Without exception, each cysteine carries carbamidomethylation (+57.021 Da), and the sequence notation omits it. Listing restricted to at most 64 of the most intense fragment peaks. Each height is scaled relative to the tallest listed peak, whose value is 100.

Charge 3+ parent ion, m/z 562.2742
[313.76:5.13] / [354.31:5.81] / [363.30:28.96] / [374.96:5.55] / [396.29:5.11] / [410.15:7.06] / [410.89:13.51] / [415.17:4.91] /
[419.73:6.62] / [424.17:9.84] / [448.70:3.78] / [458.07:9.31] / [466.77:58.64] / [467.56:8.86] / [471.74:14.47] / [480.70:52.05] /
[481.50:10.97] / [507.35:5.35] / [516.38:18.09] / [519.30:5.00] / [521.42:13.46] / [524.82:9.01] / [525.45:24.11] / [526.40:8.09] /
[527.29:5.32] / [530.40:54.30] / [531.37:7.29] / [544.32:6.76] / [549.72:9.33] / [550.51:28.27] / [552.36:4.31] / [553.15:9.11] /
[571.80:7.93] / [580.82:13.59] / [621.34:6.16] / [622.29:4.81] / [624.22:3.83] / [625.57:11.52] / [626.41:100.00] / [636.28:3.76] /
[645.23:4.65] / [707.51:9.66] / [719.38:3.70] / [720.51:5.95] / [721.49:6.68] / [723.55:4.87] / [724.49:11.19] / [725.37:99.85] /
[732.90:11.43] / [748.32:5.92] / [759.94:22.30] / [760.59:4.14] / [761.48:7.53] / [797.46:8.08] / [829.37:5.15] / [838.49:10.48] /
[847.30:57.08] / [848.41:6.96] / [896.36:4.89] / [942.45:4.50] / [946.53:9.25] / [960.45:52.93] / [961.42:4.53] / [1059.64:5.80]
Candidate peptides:
1. YGSSHTDVIVTENEK[Label:13C(6)], probability 0.99
Modified residues: a heavy SILAC label on K15
Calculated mass: 1683.8047 Da
Error: -2.3 ppm
Matched intensity: 61%
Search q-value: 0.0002
Protein match: Delta-1-pyrroline-5-carboxylate synthase (Aldh18a1, Q9Z110)
Residues: 691-705
Precursor neutral mass: 1683.801 Da
Order not shown by the fragments: S3-D7, N13-K15
Marked peaks: y5 2+ at 313.76, y6 2+ at 363.30, y3 at 396.29, y7-H2O 2+ at 410.89, y7 2+ at 419.73, b8 2+ at 424.17, b9-H2O 2+ at 471.74, b9 2+ at 480.70, y4-H2O at 507.35, b10-H2O 2+ at 521.42, b10 2+ at 530.40, b11 2+ at 580.82, y5 at 626.41, y6 at 725.37, y13 2+ at 732.90, b7 at 748.32, y14 2+ at 761.48, b8-H2O at 829.37, y7 at 838.49, b8 at 847.30, b8 13C at 848.41, b9-H2O at 942.45, b9 at 960.45, b9 13C at 961.42, b10 at 1059.64

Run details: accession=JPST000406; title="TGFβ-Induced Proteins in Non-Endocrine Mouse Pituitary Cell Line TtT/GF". Derived from Mus musculus. Recorded for this sample: strain: TtT/GF; material: cultured cells; silac mix: vehicle (light) and TGFβ (heavy); fraction: fraction 5. The proteins underwent trypsin digestion. Instrument = LTQ Orbitrap. Fragment m/z values are accurate only to about 0.5.